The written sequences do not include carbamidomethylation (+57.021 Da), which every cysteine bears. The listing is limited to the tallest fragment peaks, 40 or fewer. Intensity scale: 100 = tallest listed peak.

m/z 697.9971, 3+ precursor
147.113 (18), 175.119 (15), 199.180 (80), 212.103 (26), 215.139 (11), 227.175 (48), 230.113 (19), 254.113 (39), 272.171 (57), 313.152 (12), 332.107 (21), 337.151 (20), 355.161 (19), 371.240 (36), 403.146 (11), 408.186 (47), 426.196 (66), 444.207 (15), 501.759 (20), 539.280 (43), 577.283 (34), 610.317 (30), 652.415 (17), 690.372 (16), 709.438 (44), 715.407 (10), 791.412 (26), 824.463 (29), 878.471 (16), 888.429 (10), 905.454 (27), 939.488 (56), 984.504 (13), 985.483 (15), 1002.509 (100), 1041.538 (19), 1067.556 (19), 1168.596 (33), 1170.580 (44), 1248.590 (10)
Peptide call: [Acetyl]-TQTAIASEDMPNTLTEAEK
Estimated probability: 0.30
Other possibilities: none
Observed mass: 2090.969 Da
Fragment ions: 147.11 is y1 | 212.10 is internal-PN | 215.14 is internal-TL | 230.11 is internal-QT | 254.11 is b2-H2O | 313.15 is internal-PNT | 332.11 is internal-SED | 355.16 is b3-H2O | 403.15 is internal-ASED | 426.20 is b4-H2O | 444.21 is b4 | 501.76 is y9(2+) | 539.28 is b5-H2O | 577.28 is y5 | 610.32 is b6-H2O | 690.37 is y6 | 791.41 is y7 | 888.43 is y8-NH3 | 905.45 is y8 | 984.50 is y9-H2O | 985.48 is y9-NH3 | 1002.51 is y9 | 1248.59 is y11

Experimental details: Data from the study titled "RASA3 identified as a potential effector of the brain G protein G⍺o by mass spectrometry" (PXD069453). The sample derives from Mus musculus. Conditions of this sample: material: whole brain lysate immunoprecipitate; treatment: anti-Gαo IP, GTPγS; dose: 100 µM nucleotide; extract: gel plug in-gel tryptic digest. Proteins were proteolysed with trypsin. Instrument | Q Exactive Plus.